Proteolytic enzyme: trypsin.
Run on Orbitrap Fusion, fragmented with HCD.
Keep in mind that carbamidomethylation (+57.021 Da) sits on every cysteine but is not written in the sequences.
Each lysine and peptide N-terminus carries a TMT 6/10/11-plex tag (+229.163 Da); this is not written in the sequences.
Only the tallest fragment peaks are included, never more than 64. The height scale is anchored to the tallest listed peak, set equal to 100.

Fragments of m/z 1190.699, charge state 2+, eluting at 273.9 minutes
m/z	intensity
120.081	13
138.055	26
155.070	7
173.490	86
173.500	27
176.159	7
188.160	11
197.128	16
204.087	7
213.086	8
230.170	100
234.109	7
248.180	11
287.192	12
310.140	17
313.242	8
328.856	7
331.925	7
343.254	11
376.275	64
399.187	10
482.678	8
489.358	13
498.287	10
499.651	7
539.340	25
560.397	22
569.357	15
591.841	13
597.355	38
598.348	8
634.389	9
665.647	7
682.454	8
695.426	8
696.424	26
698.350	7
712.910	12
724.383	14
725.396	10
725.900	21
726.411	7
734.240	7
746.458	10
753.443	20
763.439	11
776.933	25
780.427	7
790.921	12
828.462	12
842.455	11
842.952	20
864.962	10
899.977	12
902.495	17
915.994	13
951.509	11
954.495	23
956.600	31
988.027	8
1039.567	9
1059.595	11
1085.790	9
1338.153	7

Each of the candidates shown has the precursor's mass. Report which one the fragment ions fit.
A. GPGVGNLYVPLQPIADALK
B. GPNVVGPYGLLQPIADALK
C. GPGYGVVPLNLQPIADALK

Choice B (GPNVVGPYGLLQPIADALK).

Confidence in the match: 99%
Assigned peaks:
230.17: tag ion
287.19: b1
376.28: y1
489.36: y2
498.29: b3
560.40: y3
569.36: a4
597.36: b4
696.42: b5
746.46: y5
753.44: b6
956.60: y7